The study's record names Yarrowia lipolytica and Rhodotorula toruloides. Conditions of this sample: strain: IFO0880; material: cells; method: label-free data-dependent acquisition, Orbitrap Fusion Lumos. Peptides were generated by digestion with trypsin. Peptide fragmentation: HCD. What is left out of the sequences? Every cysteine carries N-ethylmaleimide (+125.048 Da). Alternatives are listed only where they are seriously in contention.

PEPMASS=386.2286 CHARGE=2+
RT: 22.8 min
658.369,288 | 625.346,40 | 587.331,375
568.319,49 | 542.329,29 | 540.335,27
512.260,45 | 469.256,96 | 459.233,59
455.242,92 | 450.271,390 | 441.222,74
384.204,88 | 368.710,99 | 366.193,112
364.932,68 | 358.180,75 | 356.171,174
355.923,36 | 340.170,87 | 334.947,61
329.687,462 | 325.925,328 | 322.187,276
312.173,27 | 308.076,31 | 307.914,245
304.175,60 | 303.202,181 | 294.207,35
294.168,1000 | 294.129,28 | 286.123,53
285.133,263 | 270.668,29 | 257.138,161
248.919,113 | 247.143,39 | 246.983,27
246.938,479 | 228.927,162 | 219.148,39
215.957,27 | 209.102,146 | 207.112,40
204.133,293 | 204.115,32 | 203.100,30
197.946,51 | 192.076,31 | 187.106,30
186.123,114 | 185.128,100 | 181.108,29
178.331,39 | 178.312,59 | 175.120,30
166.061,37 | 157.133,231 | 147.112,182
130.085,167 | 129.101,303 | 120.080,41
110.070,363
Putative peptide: LAHFVGK 99%
Chemical formula: C37H58N10O8
Precursor mass error: -1.6 ppm
Intensity explained: 70%
Bonds covered: 6 of 6
Observed mass: 770.443 Da
Assignments: 294.168: y5^2+; 329.687: y6^2+; 450.271: y4; 587.331: y5; 110.070: H immonium; 129.101: y1-18; 204.133: y2; 658.369: y6; 322.187: b3; 285.133: int. HF; 157.133: a2; 147.112: y1; 303.202: y3; 356.171: int. AHF; 130.085: y1-17; 257.138: int. HF-28; 209.102: int. AH; 186.123: y2-18; 185.128: b2; 469.256: b4; 455.242: int. AHFV; 384.204: int. HFV; 441.222: int. HFVG; 304.175: b3-18; 568.319: b5; 120.080: F immonium; 625.346: b6; 219.148: int. FV-28; 247.143: int. FV; 187.106: y2-17; 181.108: int. AH-28